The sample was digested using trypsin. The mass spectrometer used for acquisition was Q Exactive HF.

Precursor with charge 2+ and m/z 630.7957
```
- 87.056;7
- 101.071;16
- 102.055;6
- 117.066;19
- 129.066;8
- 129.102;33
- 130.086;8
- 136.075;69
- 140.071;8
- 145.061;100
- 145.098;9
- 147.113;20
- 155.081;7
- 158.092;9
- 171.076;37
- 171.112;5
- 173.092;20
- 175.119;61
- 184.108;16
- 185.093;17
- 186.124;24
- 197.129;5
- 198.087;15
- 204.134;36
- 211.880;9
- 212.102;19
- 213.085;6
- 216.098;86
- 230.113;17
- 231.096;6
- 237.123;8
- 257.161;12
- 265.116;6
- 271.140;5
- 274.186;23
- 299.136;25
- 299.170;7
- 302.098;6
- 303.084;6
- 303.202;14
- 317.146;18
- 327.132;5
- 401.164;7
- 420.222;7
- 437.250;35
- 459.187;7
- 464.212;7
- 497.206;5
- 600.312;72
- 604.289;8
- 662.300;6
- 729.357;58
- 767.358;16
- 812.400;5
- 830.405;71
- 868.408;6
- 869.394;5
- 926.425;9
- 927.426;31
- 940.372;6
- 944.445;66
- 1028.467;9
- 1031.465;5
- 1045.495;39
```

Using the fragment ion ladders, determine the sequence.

Precursor at m/z 630.7957 and 2+, hence neutral mass 1259.577 Da.

We read the y series from the C-terminus, starting from water plus a proton (19.018):
y1 175.119: +156.101 = R
y2 274.186: +99.067 = V
y3 437.250: +163.064 = Y
y4 600.312: +163.062 = Y
y5 729.357: +129.045 = E
y6 830.405: +101.048 = T
y7 944.445: +114.040 = N
y8 1045.495: +101.050 = T
Whole peptide (MH+) minus the last y ion: 215.09 = possibly N + T, or Q + S

Series: b; read from: N-terminus; start: a proton (1.007):
b2 145.061: +144.054 = possibly G + S
b3 216.098: +71.037 = A
b4 317.146: +101.048 = T

Result: <gap 144.054>ATNTEYYVR, incomplete where a mass is shown.

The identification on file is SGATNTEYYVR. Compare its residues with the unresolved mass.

144.054: SG, 144.053 by calculation
Whole peptide: calculated 1259.578 Da, measured 1259.577.

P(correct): 0.99
Interpreted peaks:
* 175.119 = y1
* 274.186 = y2
* 437.250 = y3
* 600.312 = y4
* 729.357 = y5
* 830.405 = y6
* 944.445 = y7
* 1045.495 = y8
* 145.061 = b2
* 216.098 = b3
* 317.146 = b4
* 158.092 = y1-17
* 257.161 = y2-17
* 420.222 = y3-17
* 812.400 = y6-18
* 927.426 = y7-17
* 464.212 = y7-17^2+
* 1028.467 = y8-17
* 198.087 = b3-18
* 299.136 = b4-18
* 117.066 = a2
* 101.071 = int GA-28
* 129.066 = int GA
* 145.098 = int AT-28
* 155.081 = int AT-18
* 173.092 = int AT
* 212.102 = int GAT-18
* 213.085 = int TE-18
* 230.113 = int GAT
* 231.096 = int TE
* 327.132 = int YY
* 87.056 = imm N
* 102.055 = imm E
* 136.075 = imm Y